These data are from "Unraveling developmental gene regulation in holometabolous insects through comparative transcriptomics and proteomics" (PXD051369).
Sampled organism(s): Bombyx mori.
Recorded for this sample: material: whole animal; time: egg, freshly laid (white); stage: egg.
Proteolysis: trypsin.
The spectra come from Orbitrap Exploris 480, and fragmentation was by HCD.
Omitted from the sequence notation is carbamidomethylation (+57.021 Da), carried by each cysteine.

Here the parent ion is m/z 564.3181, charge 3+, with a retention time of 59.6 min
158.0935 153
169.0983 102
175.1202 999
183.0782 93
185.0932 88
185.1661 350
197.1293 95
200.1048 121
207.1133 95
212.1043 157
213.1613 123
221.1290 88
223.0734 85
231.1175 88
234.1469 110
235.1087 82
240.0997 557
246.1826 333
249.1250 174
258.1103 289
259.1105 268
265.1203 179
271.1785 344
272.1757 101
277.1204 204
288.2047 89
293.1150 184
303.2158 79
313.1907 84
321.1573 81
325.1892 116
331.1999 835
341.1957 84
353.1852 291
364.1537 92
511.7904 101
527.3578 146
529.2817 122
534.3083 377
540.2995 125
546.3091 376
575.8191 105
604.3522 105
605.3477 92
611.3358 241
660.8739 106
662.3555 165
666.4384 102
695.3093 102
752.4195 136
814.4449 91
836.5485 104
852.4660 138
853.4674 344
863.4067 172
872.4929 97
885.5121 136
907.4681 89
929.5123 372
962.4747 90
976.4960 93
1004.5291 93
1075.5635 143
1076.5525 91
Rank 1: EQLVAAGHEQTPAIVK (0.90)
Mods: none
Theoretical neutral mass: 1689.9050 Da
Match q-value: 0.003
Residues the ladder does not order: E1-Q2, E9-T11, P12-I14, V15-K16
Explained peaks: int AAG (200.1048), b2-18 (240.0997), y2 (246.1826), b2 (258.1103), b3-18 (353.1852), y9^2+ (511.7904), y5 (527.3578), y10^2+ (540.2995), y11^2+ (575.8191), y12^2+ (611.3358), y13^2+ (660.8739), y8 (885.5121)